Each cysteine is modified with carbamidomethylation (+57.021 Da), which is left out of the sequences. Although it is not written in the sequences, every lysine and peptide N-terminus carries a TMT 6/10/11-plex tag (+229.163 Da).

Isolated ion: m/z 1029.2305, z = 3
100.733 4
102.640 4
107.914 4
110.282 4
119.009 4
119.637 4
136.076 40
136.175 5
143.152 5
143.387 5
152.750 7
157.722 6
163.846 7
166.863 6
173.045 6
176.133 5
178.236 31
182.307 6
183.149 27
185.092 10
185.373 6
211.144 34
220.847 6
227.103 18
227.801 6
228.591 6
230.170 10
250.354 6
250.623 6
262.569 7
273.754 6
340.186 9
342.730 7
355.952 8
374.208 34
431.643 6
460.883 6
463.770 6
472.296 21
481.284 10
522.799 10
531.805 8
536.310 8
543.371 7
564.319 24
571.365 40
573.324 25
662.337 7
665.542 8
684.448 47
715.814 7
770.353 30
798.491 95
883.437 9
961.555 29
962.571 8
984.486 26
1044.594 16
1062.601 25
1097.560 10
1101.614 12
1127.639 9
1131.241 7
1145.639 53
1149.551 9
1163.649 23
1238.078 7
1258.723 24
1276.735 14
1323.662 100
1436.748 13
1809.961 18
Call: LEVLNYTTIPIYLPEITIGAHQSDR
Estimated confidence: 99%
Molecular formula: C138[13C]4H226N33[15N]O42
Monoisotopic mass: 3084.6698 Da
Mass error: -0.1 ppm
Explained intensity: 68%
Cleavages seen: 14 of 24
Protein: NADH dehydrogenase [ubiquinone] 1 alpha subcomplex subunit 10, mitochondrial (NDUFA10, A0ABI7X5N5)
Protein positions: 402-426
Protein's organism: Felis catus
Order not shown by the fragments: L1-E2, P10-Y12, P14-E15, G19-R25
Interpreted peaks: {"136.08": "imm. Y", "183.15": "internal IP-CO", "211.14": "internal IP", "227.10": "internal PE", "230.17": "tag ion", "340.19": "internal LPE", "374.21": "internal PIY", "472.30": "b2", "543.37": "a3", "571.37": "b3", "662.34": "y12(2+)", "684.45": "b4", "770.35": "y7", "798.49": "b5", "883.44": "y8", "961.56": "b6", "984.49": "y9", "1044.59": "b7-H2O", "1062.60": "b7", "1097.56": "y10", "1145.64": "b8-H2O", "1163.65": "b8", "1258.72": "b9-H2O", "1276.74": "b9", "1323.66": "y12", "1436.75": "y13", "1809.96": "y16"}

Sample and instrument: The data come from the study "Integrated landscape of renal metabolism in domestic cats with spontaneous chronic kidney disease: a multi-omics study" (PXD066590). The sample originates from Felis catus. Sample details: material: kidney medulla. The peptides come from proteins digested with trypsin. Acquisition instrument: Orbitrap Fusion Lumos.